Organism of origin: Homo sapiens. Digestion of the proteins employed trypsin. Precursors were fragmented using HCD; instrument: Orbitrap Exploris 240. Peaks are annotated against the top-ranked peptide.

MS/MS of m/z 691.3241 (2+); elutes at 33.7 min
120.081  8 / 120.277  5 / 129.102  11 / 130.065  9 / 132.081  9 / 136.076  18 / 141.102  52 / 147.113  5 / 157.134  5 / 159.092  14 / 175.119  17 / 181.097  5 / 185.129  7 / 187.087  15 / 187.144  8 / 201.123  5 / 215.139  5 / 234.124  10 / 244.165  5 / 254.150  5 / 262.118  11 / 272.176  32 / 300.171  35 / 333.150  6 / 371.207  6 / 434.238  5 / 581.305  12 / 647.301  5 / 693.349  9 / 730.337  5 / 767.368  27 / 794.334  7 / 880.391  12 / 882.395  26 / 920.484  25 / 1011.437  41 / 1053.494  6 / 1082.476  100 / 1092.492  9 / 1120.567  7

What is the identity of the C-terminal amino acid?
The residue is arginine (R).

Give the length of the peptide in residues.
It has 12 residues.

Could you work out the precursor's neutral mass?
1380.634 Da. Working: subtract the proton mass 1.00728 from the m/z, then multiply by 2.

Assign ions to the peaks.
ion	m/z
y10	1082.476
y9	1011.437
b2	300.171
a2	272.176
y7	767.368
y8	882.395
y1	175.119
imm W	159.092
y5	581.305
imm F	120.081
b3	371.207
y4	434.238

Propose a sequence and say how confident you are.
  LWAEDGEFTSAR (99%)

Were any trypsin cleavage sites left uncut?
No missed sites.

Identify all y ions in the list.
y1, y4, y5, y7, y8, y9 and y10.